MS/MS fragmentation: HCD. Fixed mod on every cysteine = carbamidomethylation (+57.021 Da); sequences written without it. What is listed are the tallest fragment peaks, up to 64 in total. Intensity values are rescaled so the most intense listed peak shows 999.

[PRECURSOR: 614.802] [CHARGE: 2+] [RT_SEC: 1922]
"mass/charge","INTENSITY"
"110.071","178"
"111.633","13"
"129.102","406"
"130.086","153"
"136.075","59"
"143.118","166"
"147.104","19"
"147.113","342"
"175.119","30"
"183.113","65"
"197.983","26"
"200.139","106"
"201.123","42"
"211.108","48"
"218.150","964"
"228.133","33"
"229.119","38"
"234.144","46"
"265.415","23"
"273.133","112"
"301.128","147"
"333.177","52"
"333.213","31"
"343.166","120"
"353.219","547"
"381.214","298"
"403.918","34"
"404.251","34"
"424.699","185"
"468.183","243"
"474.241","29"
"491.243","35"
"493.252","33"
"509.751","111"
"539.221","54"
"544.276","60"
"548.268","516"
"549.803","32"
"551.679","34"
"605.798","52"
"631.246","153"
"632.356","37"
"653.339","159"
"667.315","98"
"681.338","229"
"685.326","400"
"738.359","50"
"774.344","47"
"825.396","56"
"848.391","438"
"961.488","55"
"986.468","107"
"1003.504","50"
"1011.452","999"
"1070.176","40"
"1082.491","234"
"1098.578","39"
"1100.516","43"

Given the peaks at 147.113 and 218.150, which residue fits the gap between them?
The gap amounts to 71.037; the matching residue is alanine (A) at residue mass 71.037.

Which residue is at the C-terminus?
Lysine, i.e. K.

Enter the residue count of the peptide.
12 residues long.

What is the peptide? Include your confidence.
[Gln->pyro-Glu]-QVGIYHGSADAK
ID confidence: 99%

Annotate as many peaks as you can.
y1+ 147.113, y2+ 218.150, y3+ 333.177, y5+ 491.243, y6+ 548.268, y7+ 685.326, y7++ 343.166, y8+ 848.391, y8++ 424.699, y10++ 509.751, b2+ 211.108, b4+ 381.214, b5+ 544.276, b6+ 681.338, b7+ 738.359, b8+ 825.396, b10+ 1011.452, b11+ 1082.491, y1-H2O+ 129.102, y1-NH3+ 130.086, y2-H2O+ 200.139, y2-NH3+ 201.123, y7-H2O+ 667.315, a2+ 183.113, a4+ 353.219, a6+ 653.339, parent-H2O++ 605.798, YH-CO internal 273.133, YH internal 301.128, imm(H) 110.071, imm(Y) 136.075